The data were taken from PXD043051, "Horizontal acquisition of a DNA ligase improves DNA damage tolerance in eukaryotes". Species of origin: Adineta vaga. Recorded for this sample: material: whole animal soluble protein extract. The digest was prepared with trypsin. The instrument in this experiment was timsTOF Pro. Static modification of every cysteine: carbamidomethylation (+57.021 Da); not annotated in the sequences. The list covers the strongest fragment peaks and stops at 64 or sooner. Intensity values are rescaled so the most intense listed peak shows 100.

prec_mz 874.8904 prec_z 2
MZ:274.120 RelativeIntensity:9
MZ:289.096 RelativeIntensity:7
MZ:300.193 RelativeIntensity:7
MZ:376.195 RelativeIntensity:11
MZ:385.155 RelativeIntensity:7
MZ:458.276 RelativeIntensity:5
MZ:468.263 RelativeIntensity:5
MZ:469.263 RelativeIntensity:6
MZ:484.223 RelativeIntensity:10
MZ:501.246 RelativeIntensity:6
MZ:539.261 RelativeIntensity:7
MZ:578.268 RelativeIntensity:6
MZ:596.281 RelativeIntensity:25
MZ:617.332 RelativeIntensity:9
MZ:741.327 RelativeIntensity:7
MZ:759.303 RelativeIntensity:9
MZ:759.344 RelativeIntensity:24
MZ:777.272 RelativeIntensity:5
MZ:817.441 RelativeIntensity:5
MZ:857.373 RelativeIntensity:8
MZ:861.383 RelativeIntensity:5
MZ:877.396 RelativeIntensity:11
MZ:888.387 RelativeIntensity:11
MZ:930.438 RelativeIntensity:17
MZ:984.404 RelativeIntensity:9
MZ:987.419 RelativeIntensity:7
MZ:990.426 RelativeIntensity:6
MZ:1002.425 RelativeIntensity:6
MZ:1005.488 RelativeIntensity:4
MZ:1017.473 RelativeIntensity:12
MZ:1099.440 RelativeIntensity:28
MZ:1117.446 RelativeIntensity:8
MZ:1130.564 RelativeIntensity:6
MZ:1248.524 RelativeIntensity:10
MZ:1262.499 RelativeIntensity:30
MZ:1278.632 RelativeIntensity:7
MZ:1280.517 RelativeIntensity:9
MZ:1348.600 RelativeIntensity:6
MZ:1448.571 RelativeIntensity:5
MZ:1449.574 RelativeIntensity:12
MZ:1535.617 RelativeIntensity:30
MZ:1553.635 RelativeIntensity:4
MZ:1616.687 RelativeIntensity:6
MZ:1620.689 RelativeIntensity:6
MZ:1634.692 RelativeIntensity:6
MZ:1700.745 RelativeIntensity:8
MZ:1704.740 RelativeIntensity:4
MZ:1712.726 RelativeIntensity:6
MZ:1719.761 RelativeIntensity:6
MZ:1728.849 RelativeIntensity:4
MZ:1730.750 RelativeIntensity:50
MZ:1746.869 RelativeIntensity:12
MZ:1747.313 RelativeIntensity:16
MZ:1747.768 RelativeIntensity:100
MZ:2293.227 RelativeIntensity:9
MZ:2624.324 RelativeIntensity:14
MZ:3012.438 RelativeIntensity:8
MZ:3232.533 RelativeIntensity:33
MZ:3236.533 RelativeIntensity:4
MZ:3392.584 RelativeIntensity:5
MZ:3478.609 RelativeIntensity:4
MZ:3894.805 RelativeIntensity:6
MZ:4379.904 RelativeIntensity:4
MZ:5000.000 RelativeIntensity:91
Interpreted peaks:
- 987.419: y8
- 1248.524: y10
- 1620.689: y13
- 289.096: b2
- 501.246: b4
- 385.155: b3-NH3
- 484.223: b4-NH3
Peptide call: QCIVFNCSDSLDYK
Match confidence: 90%
Other candidates: none
Mods: only the fixed ones
Chemical formula: C74H113N19O26S2
Calculated monoisotopic mass: 1747.7546 Da
Matched intensity: 6%
Bond coverage: 4 of 13
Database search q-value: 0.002
Observed mass: 1747.766 Da